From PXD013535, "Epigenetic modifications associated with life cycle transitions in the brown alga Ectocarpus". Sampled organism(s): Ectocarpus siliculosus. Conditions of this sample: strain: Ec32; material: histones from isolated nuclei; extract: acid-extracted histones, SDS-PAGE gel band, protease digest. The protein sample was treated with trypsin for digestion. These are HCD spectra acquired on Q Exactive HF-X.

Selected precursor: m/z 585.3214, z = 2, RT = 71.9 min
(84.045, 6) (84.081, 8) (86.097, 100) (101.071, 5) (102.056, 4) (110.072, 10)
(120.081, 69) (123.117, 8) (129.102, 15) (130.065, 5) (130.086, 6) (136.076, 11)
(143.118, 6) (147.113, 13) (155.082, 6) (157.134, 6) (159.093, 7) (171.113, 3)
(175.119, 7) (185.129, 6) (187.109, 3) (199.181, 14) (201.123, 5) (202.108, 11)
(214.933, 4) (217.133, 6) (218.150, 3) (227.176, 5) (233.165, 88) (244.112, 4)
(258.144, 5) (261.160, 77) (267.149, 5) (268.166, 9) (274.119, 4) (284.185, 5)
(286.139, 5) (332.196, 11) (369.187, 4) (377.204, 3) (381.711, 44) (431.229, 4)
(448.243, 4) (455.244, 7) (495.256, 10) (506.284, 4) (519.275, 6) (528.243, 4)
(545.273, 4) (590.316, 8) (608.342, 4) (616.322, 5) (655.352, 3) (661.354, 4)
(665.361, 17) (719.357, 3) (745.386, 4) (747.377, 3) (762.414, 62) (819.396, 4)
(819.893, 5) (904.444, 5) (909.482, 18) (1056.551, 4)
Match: IFFPGLYNAK, near certain, 99%
PTMs: none
Formula: C59H84N12O13
Intensity explained: 75%
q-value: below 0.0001
Protein match: DUF1995 domain-containing protein (Esi_0088_0071, D7G8C6)
Residues: 229-238
Measured neutral mass: 1168.628 Da
Order taken from the database: none
Assigned peaks: 84.081 = immonium K-NH3, 86.097 = immonium L/I, 120.081 = immonium F, 129.102 = y(1)-H2O, 130.086 = y(1)-NH3, 136.076 = immonium Y, 143.118 = internal-GL-CO, 147.113 = y(1), 155.082 = internal-PG, 171.113 = internal-GL, 201.123 = y(2)-NH3, 218.150 = y(2), 233.165 = a(2), 261.160 = b(2), 268.166 = internal-PGL, 332.196 = y(3), 381.711 = y(7) 2+, 431.229 = internal-PGLY, 455.244 = y(8) 2+, 495.256 = y(4), 545.273 = internal-PGLYN, 608.342 = y(5), 665.361 = y(6), 745.386 = y(7)-NH3, 762.414 = y(7), 909.482 = y(8), 1056.551 = y(9)